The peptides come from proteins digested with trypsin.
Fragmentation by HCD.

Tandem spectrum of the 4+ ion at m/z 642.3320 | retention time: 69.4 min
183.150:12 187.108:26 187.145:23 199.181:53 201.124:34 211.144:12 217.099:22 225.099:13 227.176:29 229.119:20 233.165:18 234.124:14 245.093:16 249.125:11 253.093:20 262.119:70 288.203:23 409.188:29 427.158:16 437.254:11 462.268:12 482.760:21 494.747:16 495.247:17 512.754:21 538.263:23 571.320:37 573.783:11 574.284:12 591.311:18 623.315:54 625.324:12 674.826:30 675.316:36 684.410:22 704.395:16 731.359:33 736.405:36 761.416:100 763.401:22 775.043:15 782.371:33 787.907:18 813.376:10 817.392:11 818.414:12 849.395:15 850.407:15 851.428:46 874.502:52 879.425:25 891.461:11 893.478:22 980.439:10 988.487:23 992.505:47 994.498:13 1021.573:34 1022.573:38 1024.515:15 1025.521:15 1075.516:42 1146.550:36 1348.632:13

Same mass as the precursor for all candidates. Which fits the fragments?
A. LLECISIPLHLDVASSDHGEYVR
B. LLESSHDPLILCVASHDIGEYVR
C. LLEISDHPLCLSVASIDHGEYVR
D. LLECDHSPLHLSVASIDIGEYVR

B, which is LLESSHDPLILCVASHDIGEYVR. b and y ions matched in the spectrum: 4 for A, 19 for B, 10 for C and 7 for D.

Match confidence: very strong, 99%
Fragment annotation: 199.181 a2; 227.176 b2; 427.158 internal SSHD; 437.254 y3; 494.747 y8++; 495.247 y8++ 13C; 538.263 y9++; 573.783 y10++; 574.284 y10++ 13C; 623.315 y5; 674.826 y12++; 731.359 y13++; 736.405 y6; 782.371 b7; 787.907 y14++; 818.414 y22+++; 851.428 y7; 879.425 b8; 988.487 y8; 992.505 b9; 1075.516 y9; 1146.550 y10; 1348.632 y12